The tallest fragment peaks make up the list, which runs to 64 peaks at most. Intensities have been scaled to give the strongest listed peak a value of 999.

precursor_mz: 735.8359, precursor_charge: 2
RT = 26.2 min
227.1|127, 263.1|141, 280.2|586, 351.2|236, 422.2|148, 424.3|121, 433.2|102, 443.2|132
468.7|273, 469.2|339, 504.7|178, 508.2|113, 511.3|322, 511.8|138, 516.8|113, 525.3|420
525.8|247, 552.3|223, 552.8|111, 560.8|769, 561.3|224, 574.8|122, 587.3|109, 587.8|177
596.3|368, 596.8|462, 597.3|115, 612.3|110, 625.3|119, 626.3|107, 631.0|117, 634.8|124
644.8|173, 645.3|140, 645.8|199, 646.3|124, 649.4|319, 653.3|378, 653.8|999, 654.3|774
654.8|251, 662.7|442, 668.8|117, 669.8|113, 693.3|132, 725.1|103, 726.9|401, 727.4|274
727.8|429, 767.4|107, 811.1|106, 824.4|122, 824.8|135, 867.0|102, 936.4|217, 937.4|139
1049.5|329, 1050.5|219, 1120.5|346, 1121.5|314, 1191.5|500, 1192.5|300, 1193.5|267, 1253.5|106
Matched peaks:
280.2 → y2 +NF
351.2 → y3 +A
422.2 → y4 +A
649.4 → y6 +NL
662.7 → y12^2+
693.3 → b6
936.4 → b8 +EN
468.7 → b8^2+
1049.5 → b9 +L
525.3 → b9^2+
1120.5 → b10 +A
560.8 → b10^2+
1191.5 → b11 +A
596.3 → b11^2+
263.1 → y2-NH3
433.2 → b4-H2O
561.3 → b5-H2O
653.3 → b12^2+ or y12-H2O^2+
726.9 → parent-H2O^2+
937.4 → b8 isotope
1050.5 → b9 isotope
1192.5 → b11 isotope
Call: FACEKNENLAANF
Assignment confidence: confident
Chemical formula: C64H95N17O21S; Error: -2.5 ppm; Share of listed intensity explained: 45%; Bond coverage: 7 of 12; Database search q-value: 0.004; Residues whose order the peaks leave open: A2-N6, N12-F13

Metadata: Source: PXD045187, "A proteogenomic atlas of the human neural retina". The sample comes from Homo sapiens. Retina homogenised, reduced/alkylated, in-solution digestion with trypsin, chymotrypsin or LysC+AspN; Evosep One C18 (30 samples/day), timsTOF Pro 2, positive mode dda-PASEF. Experimental condition: material: neural retina; clinical group: healthy (no visual impairment). Proteolytic enzyme: chymotrypsin. These spectra were measured on timsTOF Pro 2. Expect fragment mass errors of up to 0.5 m/z.